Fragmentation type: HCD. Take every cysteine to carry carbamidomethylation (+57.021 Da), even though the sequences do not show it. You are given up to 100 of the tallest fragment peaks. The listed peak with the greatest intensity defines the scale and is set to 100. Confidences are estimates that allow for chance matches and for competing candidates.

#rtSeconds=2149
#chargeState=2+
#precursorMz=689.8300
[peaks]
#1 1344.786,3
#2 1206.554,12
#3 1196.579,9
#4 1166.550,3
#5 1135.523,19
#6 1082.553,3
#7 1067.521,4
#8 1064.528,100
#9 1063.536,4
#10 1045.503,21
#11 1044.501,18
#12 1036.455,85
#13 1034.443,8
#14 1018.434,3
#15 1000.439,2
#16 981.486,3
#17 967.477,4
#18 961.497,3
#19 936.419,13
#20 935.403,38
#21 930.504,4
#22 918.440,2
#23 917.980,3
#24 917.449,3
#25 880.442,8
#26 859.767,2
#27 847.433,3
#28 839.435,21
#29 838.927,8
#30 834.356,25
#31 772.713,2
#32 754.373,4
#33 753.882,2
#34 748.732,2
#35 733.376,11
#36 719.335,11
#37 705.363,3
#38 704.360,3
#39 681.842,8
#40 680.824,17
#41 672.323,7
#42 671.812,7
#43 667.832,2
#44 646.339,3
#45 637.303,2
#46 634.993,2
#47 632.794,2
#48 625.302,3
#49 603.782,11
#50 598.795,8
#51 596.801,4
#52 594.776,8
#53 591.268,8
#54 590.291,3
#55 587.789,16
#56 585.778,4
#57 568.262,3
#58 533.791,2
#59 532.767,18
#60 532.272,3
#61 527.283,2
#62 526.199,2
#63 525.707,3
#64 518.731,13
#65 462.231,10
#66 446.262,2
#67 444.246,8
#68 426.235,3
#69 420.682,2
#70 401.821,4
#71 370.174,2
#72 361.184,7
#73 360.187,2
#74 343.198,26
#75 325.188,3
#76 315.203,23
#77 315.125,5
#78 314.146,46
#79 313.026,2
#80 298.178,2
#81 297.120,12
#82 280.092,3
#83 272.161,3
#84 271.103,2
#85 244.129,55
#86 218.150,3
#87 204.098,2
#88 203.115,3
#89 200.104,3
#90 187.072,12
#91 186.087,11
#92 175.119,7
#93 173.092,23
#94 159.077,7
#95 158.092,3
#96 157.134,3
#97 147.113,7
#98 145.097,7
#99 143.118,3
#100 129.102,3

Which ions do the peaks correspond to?
mz,ion
175.119,y1
361.184,y3
462.231,y4
591.268,y5
719.335,y6
834.356,y7
935.403,y8
1036.455,y9
518.731,y9++
1135.523,y10
568.262,y10++
1206.554,y11
603.782,y11++
173.092,b2
244.129,b3
343.198,b4
444.246,b5
158.092,y1-NH3
1018.434,y9-H2O
594.776,y11-H2O++
325.188,b4-H2O
426.235,b5-H2O
527.283,b6-H2O
145.097,a2
315.203,a4
680.824,precursor-H2O++
159.077,int. TG
272.161,int. AVT

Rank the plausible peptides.
TAAVTTDQETGER, fairly high
Probably co-isolated: DAQPSFSAEDIAK (2+, m/z 689.83): y1 147.113, b2 187.072, y2 218.150, y4 446.262, y6 646.339, y7 733.376, y8 880.442, y9 967.477, y10 1064.528